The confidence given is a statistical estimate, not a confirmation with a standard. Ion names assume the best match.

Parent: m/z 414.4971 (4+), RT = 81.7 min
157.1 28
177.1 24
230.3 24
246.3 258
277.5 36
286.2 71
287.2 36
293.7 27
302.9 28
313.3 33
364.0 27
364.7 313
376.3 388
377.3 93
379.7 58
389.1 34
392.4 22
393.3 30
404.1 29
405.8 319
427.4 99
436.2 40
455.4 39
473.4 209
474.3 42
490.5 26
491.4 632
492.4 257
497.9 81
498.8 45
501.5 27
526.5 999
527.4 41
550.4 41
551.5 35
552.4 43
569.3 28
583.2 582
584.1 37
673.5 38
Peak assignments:
246.3	y2^2
376.3	y1
377.3	y1 iso1
405.8	b6^2
427.4	a3
455.4	b3
473.4	y2-H2O
491.4	y2
492.4	y2 iso1
497.9	b8^2
526.5	b9^2
583.2	b10^2
673.5	b5
Candidate peptides:
- (tmt)-APGFAHLAGLDK(tmt) (prob. 99%)
Modifications: a TMT 6/10/11-plex tag on the N-terminus and a TMT 6/10/11-plex tag on K12
Calculated monoisotopic mass: 1653.9608 Da
Precursor mass error: -0.9 ppm
Bond coverage: 7 of 11
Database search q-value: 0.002
Source protein: NADH dehydrogenase [ubiquinone] iron-sulfur protein 2, mitochondrial (Ndufs2, Q91WD5)
Position in protein: 426-437
Organism: Mus musculus

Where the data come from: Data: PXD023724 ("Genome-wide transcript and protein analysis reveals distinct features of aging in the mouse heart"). The origin of the sample is Mus musculus. Experimental condition: strain: Diversity Outbred; material: heart; mixed in run: 10 mice of ages 6, 12 and 18 months, both sexes. Cleaved with trypsin. Setup: Orbitrap Fusion, CID. Expect fragment mass errors of up to 0.5 m/z.